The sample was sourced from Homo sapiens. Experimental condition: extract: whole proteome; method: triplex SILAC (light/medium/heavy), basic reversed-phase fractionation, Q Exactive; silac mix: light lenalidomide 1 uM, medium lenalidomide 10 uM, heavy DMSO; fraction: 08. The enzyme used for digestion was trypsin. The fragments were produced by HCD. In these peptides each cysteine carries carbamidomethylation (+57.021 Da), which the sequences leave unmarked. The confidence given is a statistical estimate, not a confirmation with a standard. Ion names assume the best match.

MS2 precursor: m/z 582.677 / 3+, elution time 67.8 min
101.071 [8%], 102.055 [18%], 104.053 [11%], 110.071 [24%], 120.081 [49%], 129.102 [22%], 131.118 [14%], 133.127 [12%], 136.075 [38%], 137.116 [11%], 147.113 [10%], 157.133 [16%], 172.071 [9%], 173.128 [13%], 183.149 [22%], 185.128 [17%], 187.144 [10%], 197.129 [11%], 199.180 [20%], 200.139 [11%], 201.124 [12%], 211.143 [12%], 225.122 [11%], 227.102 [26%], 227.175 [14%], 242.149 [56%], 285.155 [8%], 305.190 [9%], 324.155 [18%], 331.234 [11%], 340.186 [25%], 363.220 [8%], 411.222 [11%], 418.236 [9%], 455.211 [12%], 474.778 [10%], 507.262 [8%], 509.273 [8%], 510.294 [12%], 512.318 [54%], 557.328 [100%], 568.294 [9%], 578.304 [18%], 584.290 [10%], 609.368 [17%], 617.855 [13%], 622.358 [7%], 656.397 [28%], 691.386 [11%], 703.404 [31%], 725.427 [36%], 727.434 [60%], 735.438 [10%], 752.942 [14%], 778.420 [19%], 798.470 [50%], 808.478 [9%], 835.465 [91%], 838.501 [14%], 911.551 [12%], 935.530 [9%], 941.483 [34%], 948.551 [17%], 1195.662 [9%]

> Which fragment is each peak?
{"imm. E": 102.055, "y1-H2O": 129.102, "y1": 147.113, "internal IA-CO": 157.133, "internal NG": 172.071, "internal IA": 185.128, "internal VP": 197.129, "y2-H2O": 200.139, "y2-NH3": 201.124, "b2-NH3": 211.143, "internal PE": 227.102, "internal AAV": 242.149, "internal NGL": 285.155, "b6^2+": 305.190, "internal PPE": 324.155, "y3": 331.234, "internal PEI": 340.186, "internal PEIA": 411.222, "b8^2+": 418.236, "b9^2+": 474.778, "b10^2+": 510.294, "b5": 512.318, "y5": 557.328, "b6": 609.368, "y12^2+": 617.855, "y6": 656.397, "y7": 727.434, "y8": 798.470, "b8": 835.465, "y9": 911.551, "b9": 948.551}

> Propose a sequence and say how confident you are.
  KVNGLPPEIAAVPELAK (prob. 0.99)

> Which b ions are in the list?
b5, b6, b8, b9 and b10.

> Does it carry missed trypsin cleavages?
The peptide has 1, after K1.

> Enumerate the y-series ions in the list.
y1, y3, y5, y6, y7, y8, y9 and y12.

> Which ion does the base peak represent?
m/z 557.328, ion y5, the last 5 residues (PELAK), charge 1+.